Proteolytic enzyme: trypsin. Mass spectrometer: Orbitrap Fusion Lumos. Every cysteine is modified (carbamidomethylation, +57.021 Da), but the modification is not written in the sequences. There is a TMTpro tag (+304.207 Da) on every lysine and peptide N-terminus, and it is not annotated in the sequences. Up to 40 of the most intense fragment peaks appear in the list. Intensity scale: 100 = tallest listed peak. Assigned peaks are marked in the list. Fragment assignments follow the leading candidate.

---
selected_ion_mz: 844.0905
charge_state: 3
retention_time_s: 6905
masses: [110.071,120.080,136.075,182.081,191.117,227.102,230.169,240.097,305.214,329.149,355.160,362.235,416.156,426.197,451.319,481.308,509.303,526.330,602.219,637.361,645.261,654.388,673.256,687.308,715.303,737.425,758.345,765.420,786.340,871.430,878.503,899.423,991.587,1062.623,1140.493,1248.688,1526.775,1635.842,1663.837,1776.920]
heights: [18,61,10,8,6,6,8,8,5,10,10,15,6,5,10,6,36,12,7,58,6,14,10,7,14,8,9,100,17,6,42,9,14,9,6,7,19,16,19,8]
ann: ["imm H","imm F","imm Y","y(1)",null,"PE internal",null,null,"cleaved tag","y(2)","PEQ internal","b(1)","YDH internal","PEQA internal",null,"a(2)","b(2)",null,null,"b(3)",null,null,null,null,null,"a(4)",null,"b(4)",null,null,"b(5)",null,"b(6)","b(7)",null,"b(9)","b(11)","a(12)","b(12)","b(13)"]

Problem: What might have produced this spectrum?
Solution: GFQQILAGEYDHLPEQAFY
Probability: 99%

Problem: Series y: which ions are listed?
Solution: y1 and y2.

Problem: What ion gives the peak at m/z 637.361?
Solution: The peak at m/z 637.361 is the ion b(3), which here means the first 3 residues (GFQ), charge 1+.

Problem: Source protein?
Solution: ATP synthase F(1) complex catalytic subunit beta, mitochondrial (Atp5f1b, P56480), residues 490 to 508.